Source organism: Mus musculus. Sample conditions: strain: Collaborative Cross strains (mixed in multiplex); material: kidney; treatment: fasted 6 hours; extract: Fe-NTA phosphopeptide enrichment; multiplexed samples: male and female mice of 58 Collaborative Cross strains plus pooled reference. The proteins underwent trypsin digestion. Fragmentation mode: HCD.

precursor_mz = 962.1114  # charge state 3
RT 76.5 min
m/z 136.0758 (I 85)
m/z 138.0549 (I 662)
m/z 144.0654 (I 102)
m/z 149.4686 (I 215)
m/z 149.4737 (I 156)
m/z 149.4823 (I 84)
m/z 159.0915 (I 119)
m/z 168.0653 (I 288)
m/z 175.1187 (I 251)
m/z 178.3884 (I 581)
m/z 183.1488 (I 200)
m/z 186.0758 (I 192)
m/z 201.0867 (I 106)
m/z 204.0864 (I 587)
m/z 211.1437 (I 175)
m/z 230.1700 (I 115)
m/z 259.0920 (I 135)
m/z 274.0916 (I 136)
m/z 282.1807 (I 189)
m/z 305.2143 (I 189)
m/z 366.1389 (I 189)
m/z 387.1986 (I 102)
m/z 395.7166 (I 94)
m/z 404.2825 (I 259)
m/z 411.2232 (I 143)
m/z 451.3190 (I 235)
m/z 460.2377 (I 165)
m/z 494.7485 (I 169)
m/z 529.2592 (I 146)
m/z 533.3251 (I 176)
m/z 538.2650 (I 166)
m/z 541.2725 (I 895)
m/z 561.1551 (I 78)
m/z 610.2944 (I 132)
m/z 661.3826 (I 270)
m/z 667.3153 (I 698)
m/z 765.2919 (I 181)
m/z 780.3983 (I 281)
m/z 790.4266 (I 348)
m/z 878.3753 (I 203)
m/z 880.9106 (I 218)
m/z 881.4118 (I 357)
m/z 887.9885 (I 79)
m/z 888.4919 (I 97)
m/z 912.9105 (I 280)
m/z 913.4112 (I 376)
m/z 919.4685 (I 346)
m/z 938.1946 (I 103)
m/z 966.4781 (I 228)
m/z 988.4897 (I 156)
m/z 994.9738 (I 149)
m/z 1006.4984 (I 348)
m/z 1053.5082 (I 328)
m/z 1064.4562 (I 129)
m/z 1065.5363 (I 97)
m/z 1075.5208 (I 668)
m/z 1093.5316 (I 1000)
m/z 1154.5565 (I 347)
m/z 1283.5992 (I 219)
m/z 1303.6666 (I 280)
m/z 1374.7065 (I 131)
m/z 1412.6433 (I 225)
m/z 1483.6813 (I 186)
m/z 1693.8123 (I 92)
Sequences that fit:
* (+304.21)-VEQEESSPLAEETSWLGS(+79.97)PGPDR 99%
PTMs: a TMTpro tag on the N-terminus and phosphorylation on S18
Formula: C114[13C]7H188N29[15N]2O48P
Calculated mass: 2883.3136 Da
Error: -0.4 ppm
Explained intensity: 62%
Bonds covered: 15 of 22
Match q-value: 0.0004
Source protein: Zinc finger protein with KRAB and SCAN domains 3 (Zkscan3, Q91VW9)
Measured neutral mass: 2883.312 Da
Matched peaks: 159.09: imm. W; 175.12: y1; 183.15: internal PL-CO; 201.09: internal AE; 211.14: internal PL; 259.09: internal EE; 282.18: internal PLA; 305.21: whole tag; 387.20: y3; 404.28: b1; 411.22: internal PLAE; 533.33: b2; 541.27: y5; 610.29: y6-H3PO4; 661.38: b3; 667.32: y7-H3PO4; 765.29: y7; 780.40: y8-H3PO4; 790.43: b4; 878.38: y8; 919.47: b5; 966.48: y9-H3PO4; 988.49: b6-H2O; 1006.50: b6; 1053.51: y10-H3PO4; 1064.46: y9; 1065.54: a7; 1075.52: b7-H2O; 1093.53: b7; 1154.56: y11-H3PO4; 1283.60: y12-H3PO4; 1303.67: b9; 1374.71: b10; 1412.64: y13-H3PO4; 1483.68: y14-H3PO4; 1693.81: y16-H3PO4